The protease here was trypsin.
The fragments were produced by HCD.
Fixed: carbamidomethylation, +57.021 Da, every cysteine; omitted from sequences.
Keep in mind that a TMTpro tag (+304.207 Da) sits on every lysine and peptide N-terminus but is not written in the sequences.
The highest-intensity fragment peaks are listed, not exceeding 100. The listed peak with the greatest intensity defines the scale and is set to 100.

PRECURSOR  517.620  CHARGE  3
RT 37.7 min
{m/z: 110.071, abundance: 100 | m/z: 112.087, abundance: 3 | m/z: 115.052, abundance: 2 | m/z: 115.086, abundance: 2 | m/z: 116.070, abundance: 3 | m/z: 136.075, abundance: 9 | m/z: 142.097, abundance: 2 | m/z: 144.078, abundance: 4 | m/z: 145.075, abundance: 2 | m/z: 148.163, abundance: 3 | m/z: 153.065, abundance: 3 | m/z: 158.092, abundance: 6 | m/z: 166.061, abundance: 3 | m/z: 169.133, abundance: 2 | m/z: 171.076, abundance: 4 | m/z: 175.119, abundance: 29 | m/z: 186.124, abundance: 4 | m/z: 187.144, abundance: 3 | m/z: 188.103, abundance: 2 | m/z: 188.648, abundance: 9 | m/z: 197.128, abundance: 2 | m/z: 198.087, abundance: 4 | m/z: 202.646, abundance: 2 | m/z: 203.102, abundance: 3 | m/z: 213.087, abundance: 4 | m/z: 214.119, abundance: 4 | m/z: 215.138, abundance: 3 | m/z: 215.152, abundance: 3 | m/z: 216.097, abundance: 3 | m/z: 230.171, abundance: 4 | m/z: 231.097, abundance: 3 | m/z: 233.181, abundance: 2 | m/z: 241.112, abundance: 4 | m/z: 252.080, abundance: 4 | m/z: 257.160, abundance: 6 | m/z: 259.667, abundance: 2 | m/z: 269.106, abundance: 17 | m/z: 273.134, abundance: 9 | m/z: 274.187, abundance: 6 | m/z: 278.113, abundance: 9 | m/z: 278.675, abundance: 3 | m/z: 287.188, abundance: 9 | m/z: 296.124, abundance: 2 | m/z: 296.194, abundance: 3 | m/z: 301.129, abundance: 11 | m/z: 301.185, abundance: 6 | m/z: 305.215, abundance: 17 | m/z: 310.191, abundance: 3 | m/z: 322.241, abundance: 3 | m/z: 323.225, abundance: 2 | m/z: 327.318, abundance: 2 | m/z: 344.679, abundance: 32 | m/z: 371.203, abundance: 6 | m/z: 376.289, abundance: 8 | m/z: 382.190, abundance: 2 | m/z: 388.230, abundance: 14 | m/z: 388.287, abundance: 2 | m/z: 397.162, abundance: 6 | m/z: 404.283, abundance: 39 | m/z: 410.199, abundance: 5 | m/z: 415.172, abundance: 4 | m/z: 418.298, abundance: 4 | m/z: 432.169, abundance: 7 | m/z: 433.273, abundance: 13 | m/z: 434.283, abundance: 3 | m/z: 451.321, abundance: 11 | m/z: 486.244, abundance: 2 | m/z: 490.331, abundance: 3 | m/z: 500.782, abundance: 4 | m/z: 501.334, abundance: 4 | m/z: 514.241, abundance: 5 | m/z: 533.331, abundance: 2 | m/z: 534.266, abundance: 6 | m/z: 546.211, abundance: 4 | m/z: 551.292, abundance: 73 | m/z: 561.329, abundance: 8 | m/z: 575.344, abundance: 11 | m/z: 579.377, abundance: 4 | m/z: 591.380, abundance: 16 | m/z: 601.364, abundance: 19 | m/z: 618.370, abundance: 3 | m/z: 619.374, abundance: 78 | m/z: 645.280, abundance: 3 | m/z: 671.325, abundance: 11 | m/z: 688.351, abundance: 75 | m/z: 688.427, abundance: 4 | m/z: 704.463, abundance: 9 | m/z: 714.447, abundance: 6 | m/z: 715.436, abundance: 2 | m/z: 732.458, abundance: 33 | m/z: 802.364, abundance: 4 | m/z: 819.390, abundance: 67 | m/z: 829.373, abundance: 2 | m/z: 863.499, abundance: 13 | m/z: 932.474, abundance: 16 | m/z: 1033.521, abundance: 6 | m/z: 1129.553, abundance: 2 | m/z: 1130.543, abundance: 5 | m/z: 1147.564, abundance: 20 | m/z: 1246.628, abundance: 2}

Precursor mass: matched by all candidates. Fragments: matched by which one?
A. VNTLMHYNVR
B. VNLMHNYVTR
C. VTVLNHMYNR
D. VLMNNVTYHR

Best fit: A

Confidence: 0.99
Labelled peaks:
  110.071 immonium H
  112.087 immonium R-NH3
  136.075 immonium Y
  158.092 y1-NH3
  175.119 y1
  186.124 internal NV-CO
  187.144 internal TL-CO
  188.103 internal NT-CO
  197.128 internal TL-H2O
  198.087 internal NT-H2O
  214.119 internal NV
  215.138 internal TL
  216.097 internal NT
  241.112 internal MH-CO
  257.160 y2-NH3
  269.106 internal MH
  273.134 internal HY-CO
  274.187 y2
  278.113 internal YN
  301.129 internal HY
  305.215 tag ion
  344.679 y5++
  371.203 y3-NH3
  376.289 a1
  382.190 internal LMH
  388.230 y3
  404.283 b1
  410.199 y6++
  415.172 internal HYN
  432.169 internal MHY
  490.331 a2
  500.782 b6++
  514.241 internal HYNV
  534.266 y4-NH3
  546.211 internal MHYN
  551.292 y4
  591.380 a3
  601.364 b3-H2O
  619.374 b3
  671.325 y5-NH3
  688.351 y5
  704.463 a4
  714.447 b4-H2O
  715.436 b4-NH3
  732.458 b4
  802.364 y6-NH3
  819.390 y6
  863.499 b5
  932.474 y7
  1033.521 y8
  1129.553 y9-H2O
  1130.543 y9-NH3
  1147.564 y9